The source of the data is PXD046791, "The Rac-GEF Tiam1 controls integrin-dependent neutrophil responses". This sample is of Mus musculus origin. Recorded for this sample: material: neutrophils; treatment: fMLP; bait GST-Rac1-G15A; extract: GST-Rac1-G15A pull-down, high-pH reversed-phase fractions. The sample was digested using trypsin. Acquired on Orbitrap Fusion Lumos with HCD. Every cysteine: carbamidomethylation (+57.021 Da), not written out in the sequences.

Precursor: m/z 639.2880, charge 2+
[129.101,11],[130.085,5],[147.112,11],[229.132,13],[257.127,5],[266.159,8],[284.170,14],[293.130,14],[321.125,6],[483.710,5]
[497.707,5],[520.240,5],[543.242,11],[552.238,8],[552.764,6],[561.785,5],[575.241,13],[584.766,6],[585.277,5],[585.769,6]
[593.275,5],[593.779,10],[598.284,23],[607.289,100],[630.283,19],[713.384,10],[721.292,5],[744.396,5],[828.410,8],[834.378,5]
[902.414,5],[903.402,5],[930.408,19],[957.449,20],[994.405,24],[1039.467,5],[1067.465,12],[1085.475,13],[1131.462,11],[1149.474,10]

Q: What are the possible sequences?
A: [Acetyl]-MFEDRLCHK
Posterior probability: 0.85
Competing matches: none

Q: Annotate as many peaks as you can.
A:
- y1, 147.11
- y2, 284.17
- y5, 713.38
- y6, 828.41
- y7, 957.45
- y8^2+, 552.76
- b2, 321.13
- b5, 721.29
- b6, 834.38
- b7, 994.41
- b7^2+, 497.71
- b8, 1131.46
- y1-H2O, 129.10
- y1-NH3, 130.09
- y2-H2O, 266.16
- a2, 293.13
- precursor-H2O^2+, 630.28

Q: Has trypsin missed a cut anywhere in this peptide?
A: Yes; the enzyme missed 1, after R5.